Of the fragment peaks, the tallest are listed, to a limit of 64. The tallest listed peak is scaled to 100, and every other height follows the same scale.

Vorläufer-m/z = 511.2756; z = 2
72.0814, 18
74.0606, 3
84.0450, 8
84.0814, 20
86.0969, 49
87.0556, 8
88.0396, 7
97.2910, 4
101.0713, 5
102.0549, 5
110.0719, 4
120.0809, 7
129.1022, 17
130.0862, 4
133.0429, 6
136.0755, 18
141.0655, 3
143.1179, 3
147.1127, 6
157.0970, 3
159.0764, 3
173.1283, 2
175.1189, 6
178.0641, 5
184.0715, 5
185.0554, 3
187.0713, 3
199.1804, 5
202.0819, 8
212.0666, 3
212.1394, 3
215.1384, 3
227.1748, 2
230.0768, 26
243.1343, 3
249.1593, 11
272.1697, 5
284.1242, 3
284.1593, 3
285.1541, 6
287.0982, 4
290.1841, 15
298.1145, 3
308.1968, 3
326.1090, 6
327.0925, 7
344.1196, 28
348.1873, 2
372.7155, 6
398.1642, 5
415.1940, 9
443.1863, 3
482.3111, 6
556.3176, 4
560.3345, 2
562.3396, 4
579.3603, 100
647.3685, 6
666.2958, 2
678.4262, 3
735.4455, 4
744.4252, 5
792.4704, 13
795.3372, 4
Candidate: NDGGVPPLPR, 0.99
Molecular formula: C44H72N14O14
Calculated mass: 1020.5352 Da
Error: +1.4 ppm
Explained intensity: 64%
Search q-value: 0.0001
Protein: Apicoplast-associated thioredoxin family protein Atrx1 (TGGT1_312110, S7UTI6)
Species: Toxoplasma gondii
Order taken from the database: N1-D2, P7-L8
Interpreted peaks:
175.1189	y1+
272.1697	y2+
482.3111	y4+
579.3603	y5+
290.1841	y5++
678.4262	y6+
735.4455	y7+
792.4704	y8+
230.0768	b2+
287.0982	b3+
344.1196	b4+
443.1863	b5+
562.3396	y5-NH3+
212.0666	b2-H2O+
326.1090	b4-H2O+
327.0925	b4-NH3+
87.0556	a1+
202.0819	a2+
415.1940	a5+
129.1022	int GV-CO
157.0970	int GV
308.1968	int PPL
72.0814	V immonium
86.0969	L/I immonium
88.0396	D immonium

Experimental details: Biological source: Toxoplasma gondii GT1. Toxoplasma gondii tachyzoites with the rhoptry kinase RON13 knocked down were compared with parental parasites. RON4 was immunoprecipitated and analysed by mass spectrometry to study the RON complex. The study aims to show how RON13 affects phosphorylation and invasion. Proteins were proteolysed with trypsin. The data come from Q Exactive Plus.